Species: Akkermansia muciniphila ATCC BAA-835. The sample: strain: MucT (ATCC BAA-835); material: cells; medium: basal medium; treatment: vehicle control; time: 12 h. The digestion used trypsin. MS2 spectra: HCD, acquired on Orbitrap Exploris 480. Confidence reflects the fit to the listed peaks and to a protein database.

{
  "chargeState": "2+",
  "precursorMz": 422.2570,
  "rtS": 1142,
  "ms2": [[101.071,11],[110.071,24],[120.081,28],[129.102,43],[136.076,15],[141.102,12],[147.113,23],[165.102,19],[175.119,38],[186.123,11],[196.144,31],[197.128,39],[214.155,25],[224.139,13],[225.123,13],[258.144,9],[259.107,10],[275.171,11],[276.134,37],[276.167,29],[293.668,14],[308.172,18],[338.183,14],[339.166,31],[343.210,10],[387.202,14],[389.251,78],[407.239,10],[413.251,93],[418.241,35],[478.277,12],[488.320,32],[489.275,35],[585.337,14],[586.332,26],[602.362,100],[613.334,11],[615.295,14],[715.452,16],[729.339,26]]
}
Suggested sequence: QLNVLTR
How sure: 0.99
Next best: none found
Modifications: none
Molecular formula: C36H66N12O11
Calculated monoisotopic mass: 842.4974 Da
Mass error: +2.4 ppm
Share of listed intensity explained: 49%
Bond coverage: 6 of 6
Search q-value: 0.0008
Measured neutral mass: 842.499 Da
Fragment annotation: 101.071 is a1; 175.119 is y1; 214.155 is a2; 224.139 is b2-18; 225.123 is b2-17; 276.167 is y2; 338.183 is b3-18; 339.166 is b3-17; 389.251 is y3; 413.251 is prec-18^2; 488.320 is y4; 585.337 is y5-17; 602.362 is y5; 715.452 is y6
Looks chimeric with: GLHVALSPAATAR [z=3] - 308.172 is b3; 407.239 is b4; 418.241 is y4; 478.277 is b5; 489.275 is y5; 586.332 is y6